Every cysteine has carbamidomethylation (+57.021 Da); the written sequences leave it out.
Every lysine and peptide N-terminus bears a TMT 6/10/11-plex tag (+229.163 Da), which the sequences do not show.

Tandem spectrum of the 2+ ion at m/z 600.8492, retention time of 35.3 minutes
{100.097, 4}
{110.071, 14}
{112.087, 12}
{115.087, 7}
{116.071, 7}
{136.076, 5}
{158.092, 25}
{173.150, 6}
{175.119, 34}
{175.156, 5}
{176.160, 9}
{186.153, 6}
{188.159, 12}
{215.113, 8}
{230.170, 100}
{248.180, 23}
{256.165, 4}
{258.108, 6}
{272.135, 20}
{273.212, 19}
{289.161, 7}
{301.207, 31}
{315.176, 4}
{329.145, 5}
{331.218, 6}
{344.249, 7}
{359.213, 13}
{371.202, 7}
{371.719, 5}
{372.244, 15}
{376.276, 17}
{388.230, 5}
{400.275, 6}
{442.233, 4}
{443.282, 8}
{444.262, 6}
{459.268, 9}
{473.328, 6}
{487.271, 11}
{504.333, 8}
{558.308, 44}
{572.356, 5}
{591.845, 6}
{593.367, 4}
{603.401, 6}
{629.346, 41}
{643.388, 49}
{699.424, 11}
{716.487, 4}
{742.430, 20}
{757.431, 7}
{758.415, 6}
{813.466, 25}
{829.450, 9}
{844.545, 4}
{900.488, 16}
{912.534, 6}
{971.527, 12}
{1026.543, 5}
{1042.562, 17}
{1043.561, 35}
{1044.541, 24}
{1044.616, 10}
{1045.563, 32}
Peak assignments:
175.12 y1 +R
289.16 y3 +GG
388.23 y4 +V
459.27 y5 +A
572.36 y6 +I
643.39 y7 +A
758.42 y8 +D
829.45 y9 +A
900.49 y10 +A
301.21 b1 +A
372.24 b2 +A
443.28 b3 +A
558.31 b4 +D
629.35 b5 +A
742.43 b6 +I
813.47 b7 +A
912.53 b8 +V
158.09 y1-NH3
215.11 y2-NH3
272.14 y3-NH3
371.20 y4-NH3
273.21 a1
344.25 a2
591.85 precursor-H2O^2
256.17 AIA internal
258.11 AAD internal
329.15 AADA internal
112.09 Imm-R-NH3
230.17 intact tag
ID: AAADAIAVGGR (confident)
PTMs: only the fixed ones
Calculated monoisotopic mass: 1199.6825 Da
Precursor mass error: +1.1 ppm
Intensity explained: 61%
Bond coverage: 9 of 10
Protein: Tubulin folding cofactor B (TBCB, A0A669EI37)
Protein positions: 156-166
Organism: Oreochromis niloticus

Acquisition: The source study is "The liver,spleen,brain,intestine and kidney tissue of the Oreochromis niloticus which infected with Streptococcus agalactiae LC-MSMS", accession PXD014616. Taxonomy: Oreochromis niloticus niloticus. Recorded for this sample: fraction: 10. Protease: trypsin. Measured on Q Exactive (HCD).